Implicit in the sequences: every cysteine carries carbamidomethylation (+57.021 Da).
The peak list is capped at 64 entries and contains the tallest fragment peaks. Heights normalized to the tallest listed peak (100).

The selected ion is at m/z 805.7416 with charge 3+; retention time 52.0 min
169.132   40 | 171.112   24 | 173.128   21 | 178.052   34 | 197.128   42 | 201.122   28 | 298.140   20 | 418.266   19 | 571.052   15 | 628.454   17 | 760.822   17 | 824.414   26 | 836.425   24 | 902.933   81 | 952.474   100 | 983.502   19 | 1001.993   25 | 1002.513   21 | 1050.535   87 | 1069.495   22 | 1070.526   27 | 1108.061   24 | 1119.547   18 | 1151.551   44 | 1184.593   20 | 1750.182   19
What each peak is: 418.27: y4; 824.41: y8; 1069.50: y11 +SGT; 902.93: y17(2+); 952.47: y18(2+) +V; 1001.99: y19(2+) +V; 1050.54: y20(2+) +P; 1108.06: y21(2+) +D; 1151.55: y22(2+) +S; 201.12: b2 +IS; 298.14: b3-18; 173.13: a2; 169.13: internal-PV-28; 197.13: internal-PV
Best match: ISDPVVSYRETVSGTSSMTALSK
ID confidence: highly likely, 90%
Modified residues: none
Molecular formula: C102H171N27O38S
Precursor error: +1.3 ppm
Explained intensity: 69%
Backbone bonds with an ion: 9 of 22
From protein: Elongation factor 2 (ASPBRDRAFT_400991, A0A1L9UWY7)
Residues: 545-567
Measured neutral mass: 2414.203 Da

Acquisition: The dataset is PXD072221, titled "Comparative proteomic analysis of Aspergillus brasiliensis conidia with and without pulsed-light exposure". Origin (species): Aspergillus brasiliensis CBS 101740. Experimental condition: strain: CBS 101740; material: conidia; treatment: pulsed light; dose: 1.24 J/cm2. Digestion protease: trypsin. Note that the instrument was Q Exactive HF.